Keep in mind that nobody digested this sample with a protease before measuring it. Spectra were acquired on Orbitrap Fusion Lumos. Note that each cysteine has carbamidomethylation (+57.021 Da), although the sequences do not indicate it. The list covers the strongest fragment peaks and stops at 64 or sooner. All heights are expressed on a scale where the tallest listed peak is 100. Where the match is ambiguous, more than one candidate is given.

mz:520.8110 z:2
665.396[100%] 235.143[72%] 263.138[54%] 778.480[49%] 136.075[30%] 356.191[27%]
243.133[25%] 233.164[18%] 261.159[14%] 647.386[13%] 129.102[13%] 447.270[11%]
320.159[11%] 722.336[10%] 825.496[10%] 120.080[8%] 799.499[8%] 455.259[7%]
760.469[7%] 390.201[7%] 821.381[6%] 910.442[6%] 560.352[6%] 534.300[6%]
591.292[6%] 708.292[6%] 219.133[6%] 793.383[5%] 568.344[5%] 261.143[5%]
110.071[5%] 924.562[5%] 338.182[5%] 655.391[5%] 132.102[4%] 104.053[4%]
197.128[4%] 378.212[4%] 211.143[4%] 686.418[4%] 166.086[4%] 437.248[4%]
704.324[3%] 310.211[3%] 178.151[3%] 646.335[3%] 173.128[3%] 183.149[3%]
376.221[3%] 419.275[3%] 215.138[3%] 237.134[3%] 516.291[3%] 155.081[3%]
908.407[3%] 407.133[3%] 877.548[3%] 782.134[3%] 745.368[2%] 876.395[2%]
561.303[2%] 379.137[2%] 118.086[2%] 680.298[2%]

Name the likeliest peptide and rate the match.
YVLPLVHSL (secure, 99%)

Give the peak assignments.
* 110.071 = imm H
* 132.102 = y1
* 136.075 = imm Y
* 183.149 = LP-CO internal
* 211.143 = LP internal
* 219.133 = y2
* 235.143 = a2
* 237.134 = VH internal
* 263.138 = b2
* 310.211 = VLP internal
* 338.182 = y3-H2O
* 356.191 = y3
* 376.221 = b3
* 437.248 = y4-H2O
* 447.270 = PLVH internal
* 455.259 = y4
* 534.300 = PLVHS internal
* 568.344 = y5
* 647.386 = y6-H2O
* 665.396 = y6
* 760.469 = y7-H2O
* 778.480 = y7
* 877.548 = y8

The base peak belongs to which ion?
m/z 665.396, ion y6, the last 6 residues (PLVHSL), charge 1+.

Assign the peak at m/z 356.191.
The peak at m/z 356.191 comes from y3, that is, the last 3 residues (HSL), charge 1+.

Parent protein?
Plexin-D1 (PLXND1, Q9Y4D7, Homo sapiens), residues 978 to 986.

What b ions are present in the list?
b2 and b3.